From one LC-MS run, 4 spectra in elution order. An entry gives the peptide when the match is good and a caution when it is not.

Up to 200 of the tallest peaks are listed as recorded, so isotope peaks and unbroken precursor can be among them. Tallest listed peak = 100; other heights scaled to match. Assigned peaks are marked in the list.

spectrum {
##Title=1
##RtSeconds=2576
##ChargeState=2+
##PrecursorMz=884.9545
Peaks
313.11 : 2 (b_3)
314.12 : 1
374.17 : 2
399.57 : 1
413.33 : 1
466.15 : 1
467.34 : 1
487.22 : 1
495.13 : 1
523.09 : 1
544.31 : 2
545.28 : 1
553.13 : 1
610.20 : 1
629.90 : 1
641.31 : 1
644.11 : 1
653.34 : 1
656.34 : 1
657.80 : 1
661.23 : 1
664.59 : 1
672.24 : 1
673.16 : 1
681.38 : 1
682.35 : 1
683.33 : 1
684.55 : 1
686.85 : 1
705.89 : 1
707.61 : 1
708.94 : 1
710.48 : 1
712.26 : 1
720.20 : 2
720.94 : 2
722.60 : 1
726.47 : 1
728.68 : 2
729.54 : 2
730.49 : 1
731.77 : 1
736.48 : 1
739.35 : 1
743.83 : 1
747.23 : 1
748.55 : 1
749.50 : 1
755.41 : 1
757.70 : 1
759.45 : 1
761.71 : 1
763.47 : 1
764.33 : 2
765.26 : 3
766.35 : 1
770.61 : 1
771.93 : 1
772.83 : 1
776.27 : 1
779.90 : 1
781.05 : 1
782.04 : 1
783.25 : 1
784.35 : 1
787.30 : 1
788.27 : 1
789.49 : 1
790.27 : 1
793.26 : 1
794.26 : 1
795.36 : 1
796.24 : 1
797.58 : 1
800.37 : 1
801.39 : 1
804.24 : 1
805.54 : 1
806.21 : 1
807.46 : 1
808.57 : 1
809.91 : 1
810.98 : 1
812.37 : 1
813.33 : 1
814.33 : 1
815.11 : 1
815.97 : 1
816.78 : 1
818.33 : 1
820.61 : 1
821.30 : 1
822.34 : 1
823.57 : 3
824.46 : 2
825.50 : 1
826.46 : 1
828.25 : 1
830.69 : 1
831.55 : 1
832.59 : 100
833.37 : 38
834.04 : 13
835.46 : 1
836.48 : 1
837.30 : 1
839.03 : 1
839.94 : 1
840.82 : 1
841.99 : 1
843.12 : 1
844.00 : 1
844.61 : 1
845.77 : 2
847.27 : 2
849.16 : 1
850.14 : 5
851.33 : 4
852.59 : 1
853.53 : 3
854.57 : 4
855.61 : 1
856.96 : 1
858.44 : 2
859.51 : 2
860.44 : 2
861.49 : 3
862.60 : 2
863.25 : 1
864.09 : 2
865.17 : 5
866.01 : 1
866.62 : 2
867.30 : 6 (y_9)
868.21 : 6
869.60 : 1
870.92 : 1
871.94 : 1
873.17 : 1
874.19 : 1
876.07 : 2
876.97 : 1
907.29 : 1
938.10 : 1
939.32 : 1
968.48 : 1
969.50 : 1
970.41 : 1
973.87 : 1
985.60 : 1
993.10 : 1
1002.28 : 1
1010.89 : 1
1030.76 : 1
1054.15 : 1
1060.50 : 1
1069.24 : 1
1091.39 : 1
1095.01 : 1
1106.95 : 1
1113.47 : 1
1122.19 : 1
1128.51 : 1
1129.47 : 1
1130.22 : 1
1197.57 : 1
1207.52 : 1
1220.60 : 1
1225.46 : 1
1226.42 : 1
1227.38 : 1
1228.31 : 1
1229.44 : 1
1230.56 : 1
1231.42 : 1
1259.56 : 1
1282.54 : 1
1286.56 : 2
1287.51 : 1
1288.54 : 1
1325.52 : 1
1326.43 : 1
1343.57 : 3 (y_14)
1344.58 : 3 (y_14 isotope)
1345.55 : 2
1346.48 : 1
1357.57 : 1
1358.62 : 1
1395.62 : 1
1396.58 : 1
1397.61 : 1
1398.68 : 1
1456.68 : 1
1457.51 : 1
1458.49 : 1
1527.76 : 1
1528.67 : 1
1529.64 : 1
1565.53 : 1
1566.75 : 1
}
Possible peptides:
  [Carbamidomethyl]-ALALGGTC[Carbamidomethyl]TGEHGIGLGK	0.35

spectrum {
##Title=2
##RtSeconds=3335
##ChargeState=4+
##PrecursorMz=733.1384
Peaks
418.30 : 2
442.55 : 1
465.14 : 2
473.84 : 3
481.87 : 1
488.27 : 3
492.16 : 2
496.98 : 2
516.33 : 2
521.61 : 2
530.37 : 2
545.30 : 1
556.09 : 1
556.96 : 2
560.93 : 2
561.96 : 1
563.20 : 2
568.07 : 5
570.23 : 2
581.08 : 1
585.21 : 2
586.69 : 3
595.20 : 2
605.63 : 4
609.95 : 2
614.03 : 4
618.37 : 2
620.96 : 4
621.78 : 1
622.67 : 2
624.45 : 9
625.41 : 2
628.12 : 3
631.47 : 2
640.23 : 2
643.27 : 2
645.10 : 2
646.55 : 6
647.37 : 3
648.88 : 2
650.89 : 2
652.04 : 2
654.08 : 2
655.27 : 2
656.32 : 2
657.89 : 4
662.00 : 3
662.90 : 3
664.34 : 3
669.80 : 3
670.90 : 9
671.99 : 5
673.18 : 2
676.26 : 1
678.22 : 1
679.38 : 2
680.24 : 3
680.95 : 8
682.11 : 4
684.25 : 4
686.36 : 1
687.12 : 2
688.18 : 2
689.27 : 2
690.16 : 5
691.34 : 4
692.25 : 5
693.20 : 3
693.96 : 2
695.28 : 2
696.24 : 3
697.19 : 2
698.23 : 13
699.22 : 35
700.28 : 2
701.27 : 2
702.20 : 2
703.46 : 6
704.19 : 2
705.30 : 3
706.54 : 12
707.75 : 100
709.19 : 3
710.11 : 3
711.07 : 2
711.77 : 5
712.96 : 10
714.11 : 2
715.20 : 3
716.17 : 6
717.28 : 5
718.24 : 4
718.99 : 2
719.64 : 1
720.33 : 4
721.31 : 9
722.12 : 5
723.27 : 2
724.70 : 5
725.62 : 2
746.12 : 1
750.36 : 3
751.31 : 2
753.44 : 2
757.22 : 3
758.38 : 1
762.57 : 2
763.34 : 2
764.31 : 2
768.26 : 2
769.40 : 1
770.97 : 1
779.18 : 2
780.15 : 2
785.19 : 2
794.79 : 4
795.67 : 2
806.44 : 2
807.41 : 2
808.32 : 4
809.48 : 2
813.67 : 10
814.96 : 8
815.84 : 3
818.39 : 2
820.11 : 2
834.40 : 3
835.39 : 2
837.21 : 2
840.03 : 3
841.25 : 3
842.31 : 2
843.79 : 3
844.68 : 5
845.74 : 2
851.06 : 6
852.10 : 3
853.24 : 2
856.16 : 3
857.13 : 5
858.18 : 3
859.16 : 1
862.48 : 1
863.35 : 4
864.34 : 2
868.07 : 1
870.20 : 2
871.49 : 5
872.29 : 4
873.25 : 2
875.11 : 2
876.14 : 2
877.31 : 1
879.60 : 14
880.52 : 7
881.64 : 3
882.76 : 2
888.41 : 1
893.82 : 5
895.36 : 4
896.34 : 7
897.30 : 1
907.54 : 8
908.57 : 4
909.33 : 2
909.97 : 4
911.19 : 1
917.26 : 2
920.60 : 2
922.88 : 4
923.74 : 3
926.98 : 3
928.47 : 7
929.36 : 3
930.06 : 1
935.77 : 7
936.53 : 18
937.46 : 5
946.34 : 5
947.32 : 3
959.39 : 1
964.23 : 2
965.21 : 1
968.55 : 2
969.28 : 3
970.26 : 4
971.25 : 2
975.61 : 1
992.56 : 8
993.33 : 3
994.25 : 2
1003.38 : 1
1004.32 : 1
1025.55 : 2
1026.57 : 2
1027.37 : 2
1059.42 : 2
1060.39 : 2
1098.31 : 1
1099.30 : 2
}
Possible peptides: none found

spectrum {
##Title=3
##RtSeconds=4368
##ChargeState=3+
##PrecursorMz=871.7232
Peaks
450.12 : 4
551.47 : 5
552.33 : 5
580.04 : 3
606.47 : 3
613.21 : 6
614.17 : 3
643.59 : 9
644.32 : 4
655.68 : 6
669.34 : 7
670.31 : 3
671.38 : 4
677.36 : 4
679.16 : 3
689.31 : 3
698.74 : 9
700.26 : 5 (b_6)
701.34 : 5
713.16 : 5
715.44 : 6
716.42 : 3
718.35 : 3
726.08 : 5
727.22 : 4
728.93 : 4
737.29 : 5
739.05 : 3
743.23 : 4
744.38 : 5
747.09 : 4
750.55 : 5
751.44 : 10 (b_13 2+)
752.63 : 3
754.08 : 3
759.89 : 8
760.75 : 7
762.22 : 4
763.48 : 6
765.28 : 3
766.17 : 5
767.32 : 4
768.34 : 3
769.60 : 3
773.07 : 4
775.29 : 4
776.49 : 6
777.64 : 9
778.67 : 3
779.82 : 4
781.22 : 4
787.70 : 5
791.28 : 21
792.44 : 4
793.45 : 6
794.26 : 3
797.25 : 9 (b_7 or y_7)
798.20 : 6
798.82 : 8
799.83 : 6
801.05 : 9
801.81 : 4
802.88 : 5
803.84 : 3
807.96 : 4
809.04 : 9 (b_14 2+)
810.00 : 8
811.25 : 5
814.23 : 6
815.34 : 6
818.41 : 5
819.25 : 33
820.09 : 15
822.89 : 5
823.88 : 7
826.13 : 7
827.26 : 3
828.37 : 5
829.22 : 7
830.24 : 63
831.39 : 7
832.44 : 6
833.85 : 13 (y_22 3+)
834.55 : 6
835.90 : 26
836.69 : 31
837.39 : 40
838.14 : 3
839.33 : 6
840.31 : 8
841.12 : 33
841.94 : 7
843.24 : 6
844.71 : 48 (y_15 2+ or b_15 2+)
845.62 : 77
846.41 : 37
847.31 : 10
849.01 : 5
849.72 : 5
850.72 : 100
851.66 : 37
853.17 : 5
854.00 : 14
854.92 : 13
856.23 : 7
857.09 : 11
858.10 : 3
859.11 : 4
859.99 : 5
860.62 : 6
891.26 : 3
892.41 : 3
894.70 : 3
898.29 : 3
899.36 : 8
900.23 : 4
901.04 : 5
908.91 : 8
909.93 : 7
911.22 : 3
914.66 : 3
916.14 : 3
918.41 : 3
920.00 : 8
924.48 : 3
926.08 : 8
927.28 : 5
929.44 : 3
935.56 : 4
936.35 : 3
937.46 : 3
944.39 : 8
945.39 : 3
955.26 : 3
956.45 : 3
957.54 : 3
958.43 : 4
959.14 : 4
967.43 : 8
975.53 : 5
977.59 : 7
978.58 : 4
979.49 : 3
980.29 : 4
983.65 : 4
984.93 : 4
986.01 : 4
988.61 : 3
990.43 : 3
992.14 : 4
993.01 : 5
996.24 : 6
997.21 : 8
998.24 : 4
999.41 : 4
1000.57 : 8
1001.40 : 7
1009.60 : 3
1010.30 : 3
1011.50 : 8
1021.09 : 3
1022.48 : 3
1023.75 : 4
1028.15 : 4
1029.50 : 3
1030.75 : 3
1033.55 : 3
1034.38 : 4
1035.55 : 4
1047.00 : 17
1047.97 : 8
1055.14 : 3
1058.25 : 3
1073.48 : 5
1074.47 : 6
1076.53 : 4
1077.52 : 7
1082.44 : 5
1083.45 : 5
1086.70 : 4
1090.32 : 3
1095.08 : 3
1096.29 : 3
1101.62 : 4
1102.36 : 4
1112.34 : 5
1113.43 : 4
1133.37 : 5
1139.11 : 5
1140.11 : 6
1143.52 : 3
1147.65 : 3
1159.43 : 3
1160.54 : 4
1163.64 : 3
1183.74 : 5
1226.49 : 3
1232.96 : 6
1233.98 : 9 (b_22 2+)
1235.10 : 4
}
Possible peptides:
  [Carbamidomethyl]-GSVHDFPEFDANQDAEALYTAMK	0.30

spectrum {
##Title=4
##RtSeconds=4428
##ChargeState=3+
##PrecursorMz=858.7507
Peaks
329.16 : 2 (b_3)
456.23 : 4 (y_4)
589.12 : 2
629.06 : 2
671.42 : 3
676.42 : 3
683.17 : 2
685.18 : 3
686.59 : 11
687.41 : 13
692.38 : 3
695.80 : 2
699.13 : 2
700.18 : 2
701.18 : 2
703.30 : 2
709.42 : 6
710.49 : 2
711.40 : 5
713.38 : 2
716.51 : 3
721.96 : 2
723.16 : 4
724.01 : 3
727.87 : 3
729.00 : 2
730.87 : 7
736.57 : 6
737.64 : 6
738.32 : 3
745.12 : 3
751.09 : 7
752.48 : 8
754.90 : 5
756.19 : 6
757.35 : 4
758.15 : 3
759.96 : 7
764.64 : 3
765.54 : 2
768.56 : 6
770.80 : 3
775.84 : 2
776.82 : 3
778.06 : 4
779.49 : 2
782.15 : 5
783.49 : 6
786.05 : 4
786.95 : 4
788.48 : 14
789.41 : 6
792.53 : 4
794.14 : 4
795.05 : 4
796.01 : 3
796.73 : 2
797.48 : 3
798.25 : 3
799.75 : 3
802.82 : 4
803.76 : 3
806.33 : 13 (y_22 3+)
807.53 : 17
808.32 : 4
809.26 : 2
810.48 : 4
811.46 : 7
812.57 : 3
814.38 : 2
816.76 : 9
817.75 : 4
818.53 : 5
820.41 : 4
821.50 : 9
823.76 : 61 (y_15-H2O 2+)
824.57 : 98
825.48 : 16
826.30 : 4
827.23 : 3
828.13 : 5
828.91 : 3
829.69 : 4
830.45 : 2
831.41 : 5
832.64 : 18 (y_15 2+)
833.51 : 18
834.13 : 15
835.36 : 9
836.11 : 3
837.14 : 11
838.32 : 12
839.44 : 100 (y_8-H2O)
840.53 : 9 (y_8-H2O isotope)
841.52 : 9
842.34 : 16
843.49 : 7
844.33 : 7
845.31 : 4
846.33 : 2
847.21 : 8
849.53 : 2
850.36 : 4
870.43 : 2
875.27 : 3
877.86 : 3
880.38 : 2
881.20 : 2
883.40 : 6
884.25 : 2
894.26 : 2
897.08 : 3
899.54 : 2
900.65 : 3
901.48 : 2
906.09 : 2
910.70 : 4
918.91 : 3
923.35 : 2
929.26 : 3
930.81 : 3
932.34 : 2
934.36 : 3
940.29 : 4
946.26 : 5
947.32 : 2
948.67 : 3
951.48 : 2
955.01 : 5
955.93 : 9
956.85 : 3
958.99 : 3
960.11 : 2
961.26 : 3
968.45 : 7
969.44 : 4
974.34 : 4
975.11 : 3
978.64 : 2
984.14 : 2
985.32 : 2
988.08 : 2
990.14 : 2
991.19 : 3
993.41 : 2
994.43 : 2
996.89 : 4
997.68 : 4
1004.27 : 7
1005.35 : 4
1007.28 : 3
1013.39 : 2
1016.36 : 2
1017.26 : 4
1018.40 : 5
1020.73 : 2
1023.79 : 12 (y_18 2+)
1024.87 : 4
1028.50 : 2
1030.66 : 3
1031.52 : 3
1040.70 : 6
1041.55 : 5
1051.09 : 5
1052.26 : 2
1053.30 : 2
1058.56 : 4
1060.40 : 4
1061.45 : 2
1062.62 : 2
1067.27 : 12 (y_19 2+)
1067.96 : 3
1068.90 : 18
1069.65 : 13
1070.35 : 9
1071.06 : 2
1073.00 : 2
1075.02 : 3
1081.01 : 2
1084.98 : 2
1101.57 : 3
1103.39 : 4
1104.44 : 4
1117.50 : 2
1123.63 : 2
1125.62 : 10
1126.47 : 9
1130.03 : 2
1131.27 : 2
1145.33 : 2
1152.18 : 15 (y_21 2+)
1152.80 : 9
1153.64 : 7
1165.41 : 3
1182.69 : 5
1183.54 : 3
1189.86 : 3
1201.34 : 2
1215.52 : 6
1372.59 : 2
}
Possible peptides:
  [Carbamidomethyl]-TLGISPFHEFADVVFTANDSGHR	0.25

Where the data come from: Conditions of this sample: material: liver. Digestion was done with trypsin. Fragmentation was carried out by CID. Fragment masses are of low resolution, good to about 0.5 m/z.